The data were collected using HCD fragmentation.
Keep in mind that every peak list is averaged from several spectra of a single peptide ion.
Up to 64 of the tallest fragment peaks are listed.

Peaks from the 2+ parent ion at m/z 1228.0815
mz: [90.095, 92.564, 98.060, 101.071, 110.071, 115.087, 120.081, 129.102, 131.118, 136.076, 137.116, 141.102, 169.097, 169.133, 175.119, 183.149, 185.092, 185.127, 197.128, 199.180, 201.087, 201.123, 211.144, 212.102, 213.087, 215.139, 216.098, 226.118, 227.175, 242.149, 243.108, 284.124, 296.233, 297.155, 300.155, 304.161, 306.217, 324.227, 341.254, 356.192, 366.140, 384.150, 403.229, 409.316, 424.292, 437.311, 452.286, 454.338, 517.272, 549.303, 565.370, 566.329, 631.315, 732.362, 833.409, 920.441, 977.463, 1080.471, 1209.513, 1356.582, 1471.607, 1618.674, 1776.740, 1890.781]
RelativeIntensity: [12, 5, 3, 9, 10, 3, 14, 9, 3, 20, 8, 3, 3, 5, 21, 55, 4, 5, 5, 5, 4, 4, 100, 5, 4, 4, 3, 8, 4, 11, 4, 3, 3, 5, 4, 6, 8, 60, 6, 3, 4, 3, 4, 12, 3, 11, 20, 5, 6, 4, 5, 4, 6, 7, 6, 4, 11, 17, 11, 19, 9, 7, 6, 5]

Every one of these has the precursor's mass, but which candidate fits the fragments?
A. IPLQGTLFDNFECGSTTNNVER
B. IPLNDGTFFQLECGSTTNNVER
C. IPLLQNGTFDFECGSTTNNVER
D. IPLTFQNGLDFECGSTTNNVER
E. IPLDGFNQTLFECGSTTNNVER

C, IPLLQNGTFDFECGSTTNNVER. Matches (b and y ions) = 15 for A, 13 for B, 20 for C, 15 for D and 14 for E.

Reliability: almost certain, 99%
Explained peaks:
m/z 101.07: Imm-Q
m/z 120.08: Imm-F
m/z 175.12: y1
m/z 183.15: a2
m/z 199.18: int LL-28
m/z 211.14: b2
m/z 216.10: int TN
m/z 227.18: int LL
m/z 242.15: int LQ
m/z 243.11: int QN
m/z 296.23: a3
m/z 304.16: y2
m/z 306.22: b3-18
m/z 324.23: b3
m/z 356.19: int LQN
m/z 403.23: y3
m/z 409.32: a4
m/z 437.31: b4
m/z 452.29: int PLLQ
m/z 517.27: y4
m/z 565.37: b5
m/z 566.33: int PLLQN
m/z 631.32: y5
m/z 732.36: y6
m/z 833.41: y7
m/z 920.44: y8
m/z 977.46: y9
m/z 1080.47: y10
m/z 1209.51: y11
m/z 1356.58: y12
m/z 1471.61: y13
m/z 1618.67: y14
m/z 1776.74: y16
m/z 1890.78: y17